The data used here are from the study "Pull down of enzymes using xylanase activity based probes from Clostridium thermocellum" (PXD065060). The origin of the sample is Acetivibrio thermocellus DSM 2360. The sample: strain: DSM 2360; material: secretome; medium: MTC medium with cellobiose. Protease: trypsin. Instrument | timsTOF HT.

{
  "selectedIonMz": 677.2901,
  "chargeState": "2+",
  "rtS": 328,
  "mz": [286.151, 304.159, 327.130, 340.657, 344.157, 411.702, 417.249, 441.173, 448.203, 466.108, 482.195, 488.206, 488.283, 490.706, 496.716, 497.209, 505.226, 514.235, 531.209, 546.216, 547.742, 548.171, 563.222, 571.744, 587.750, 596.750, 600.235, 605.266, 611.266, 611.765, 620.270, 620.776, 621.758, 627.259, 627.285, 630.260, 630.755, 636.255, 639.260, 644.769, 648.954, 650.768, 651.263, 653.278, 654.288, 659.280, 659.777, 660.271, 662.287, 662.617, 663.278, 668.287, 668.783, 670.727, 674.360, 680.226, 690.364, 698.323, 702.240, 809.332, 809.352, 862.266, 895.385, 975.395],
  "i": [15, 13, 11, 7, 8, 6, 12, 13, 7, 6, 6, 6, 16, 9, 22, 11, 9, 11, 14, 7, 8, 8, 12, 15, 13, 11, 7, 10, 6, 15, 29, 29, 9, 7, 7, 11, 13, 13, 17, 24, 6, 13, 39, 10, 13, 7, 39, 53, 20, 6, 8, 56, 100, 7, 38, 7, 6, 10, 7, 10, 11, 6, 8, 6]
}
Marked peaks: none
Ranking: no confident match